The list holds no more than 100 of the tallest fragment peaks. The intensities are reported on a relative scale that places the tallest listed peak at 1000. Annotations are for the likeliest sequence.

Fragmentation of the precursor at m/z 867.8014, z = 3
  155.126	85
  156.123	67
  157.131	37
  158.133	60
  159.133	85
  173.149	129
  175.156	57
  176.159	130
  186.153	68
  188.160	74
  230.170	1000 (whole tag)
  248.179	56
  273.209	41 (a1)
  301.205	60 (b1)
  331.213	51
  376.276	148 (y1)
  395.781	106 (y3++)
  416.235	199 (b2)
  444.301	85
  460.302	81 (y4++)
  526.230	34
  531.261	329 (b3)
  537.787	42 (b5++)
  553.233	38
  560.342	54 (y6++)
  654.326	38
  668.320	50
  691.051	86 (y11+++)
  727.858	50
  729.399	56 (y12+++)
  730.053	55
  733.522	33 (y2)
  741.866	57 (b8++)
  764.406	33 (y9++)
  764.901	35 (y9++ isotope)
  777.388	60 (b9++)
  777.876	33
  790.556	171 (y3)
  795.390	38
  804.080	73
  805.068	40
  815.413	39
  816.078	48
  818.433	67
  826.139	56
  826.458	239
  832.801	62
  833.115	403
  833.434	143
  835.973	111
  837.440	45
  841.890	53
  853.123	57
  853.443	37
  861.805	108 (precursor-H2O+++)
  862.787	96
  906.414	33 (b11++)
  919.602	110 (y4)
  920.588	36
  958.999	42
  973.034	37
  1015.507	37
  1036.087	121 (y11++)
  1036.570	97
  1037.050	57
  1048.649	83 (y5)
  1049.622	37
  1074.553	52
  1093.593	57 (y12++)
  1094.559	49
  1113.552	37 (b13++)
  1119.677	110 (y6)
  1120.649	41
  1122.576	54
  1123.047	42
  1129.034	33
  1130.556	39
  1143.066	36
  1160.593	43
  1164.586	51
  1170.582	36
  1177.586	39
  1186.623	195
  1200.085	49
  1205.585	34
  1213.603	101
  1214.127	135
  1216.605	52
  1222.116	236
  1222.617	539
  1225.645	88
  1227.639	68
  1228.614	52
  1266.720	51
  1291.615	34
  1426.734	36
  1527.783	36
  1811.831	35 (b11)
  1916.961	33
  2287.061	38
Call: [+229.1629]-ADDK[+229.1629]E[+57.0215]TC[+57.0215]FAEEGK[+229.1629]K[+229.1629]
ID confidence: 0.90
Modifications: a TMT 6/10/11-plex tag on the N-terminus, a TMT 6/10/11-plex tag on K4, carbamidomethylation on E5, carbamidomethylation on C7, a TMT 6/10/11-plex tag on K13 and a TMT 6/10/11-plex tag on K14 | Molecular formula: C101[13C]16H189N23[15N]4O36S | Theoretical neutral mass: 2600.3927 Da | Precursor mass error: -4.0 ppm | Share of listed intensity explained: 37% | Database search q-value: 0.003 | Protein match: Albumin (ALB, P02768) | Residues: 585-598 | Measured neutral mass: 2600.382 Da

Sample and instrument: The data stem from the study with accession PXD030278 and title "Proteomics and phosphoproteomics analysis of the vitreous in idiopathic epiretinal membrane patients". The sample was taken from Homo sapiens. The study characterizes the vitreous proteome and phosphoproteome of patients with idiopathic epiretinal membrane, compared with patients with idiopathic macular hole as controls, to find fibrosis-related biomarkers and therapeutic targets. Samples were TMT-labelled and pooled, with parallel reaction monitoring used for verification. Sample details: material: vitreous humor. Protease for the digest: trypsin. How were the spectra acquired? On Orbitrap Exploris 480, using HCD.